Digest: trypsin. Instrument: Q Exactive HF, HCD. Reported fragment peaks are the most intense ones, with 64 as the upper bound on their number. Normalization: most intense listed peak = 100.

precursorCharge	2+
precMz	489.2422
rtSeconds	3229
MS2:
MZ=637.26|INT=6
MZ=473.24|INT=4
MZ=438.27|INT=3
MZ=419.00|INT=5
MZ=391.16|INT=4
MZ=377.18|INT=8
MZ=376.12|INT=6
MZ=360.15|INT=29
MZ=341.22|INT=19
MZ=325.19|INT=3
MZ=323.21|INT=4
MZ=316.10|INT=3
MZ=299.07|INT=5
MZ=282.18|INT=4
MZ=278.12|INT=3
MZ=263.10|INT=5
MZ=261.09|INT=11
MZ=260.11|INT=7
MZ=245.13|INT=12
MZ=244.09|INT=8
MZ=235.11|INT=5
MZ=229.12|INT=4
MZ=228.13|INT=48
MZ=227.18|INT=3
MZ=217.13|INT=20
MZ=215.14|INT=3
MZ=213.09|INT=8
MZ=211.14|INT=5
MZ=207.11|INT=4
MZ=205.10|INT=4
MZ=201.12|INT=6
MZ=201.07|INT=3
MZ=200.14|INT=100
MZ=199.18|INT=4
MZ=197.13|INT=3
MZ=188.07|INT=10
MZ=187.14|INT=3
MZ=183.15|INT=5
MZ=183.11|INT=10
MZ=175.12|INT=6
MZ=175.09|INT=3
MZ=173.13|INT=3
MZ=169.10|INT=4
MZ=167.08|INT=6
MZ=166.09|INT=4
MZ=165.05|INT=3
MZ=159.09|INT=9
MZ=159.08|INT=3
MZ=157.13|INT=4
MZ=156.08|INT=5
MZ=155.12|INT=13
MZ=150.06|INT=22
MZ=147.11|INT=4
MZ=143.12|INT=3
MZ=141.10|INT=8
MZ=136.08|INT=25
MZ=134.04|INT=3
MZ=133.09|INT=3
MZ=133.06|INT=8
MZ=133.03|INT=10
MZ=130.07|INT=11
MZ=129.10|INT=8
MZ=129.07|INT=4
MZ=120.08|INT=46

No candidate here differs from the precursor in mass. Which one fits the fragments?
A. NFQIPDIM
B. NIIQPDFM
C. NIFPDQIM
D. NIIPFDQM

The answer is NIIPFDQM, option D.

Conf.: 98%
Annotated peaks: 120.08 = imm F, 150.06 = y1, 183.15 = int. IP-CO, 199.18 = int. II-CO, 200.14 = a2, 211.14 = int. IP, 217.13 = int. PF-CO, 227.18 = int. II, 228.13 = b2, 235.11 = int. FD-CO, 244.09 = int. DQ, 245.13 = int. PF, 260.11 = y2-H2O, 261.09 = y2-NH3, 263.10 = int. FD, 278.12 = y2, 323.21 = b3-H2O, 341.22 = b3, 360.15 = int. PFD, 376.12 = y3-NH3, 391.16 = int. FDQ, 438.27 = b4, 473.24 = int. IPFD, 637.26 = y5